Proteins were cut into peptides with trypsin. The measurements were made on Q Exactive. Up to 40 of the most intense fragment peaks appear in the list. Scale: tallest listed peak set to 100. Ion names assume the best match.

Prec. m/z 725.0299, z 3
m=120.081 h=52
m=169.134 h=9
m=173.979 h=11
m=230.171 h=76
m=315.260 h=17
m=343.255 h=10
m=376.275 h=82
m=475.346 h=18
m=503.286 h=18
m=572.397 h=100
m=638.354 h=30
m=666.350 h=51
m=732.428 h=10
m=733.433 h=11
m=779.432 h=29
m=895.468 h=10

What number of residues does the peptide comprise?
Number of residues: 15.

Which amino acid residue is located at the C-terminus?
It is lysine (K).

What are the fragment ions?
376.28: y1 +K(tmt); 475.35: y2 +V; 572.40: y3 +P; 732.43: y4 +C(cam); 343.26: b1 +(tmt)-I; 503.29: b2 +C(cam); 666.35: b3 +Y; 779.43: b4 +I; 315.26: a1; 638.35: a3; 120.08: immonium F; 230.17: whole tag

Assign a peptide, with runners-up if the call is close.
(tmt)-IC(cam)YIGDGGNDFC(cam)PVK(tmt)
Assignment confidence: firm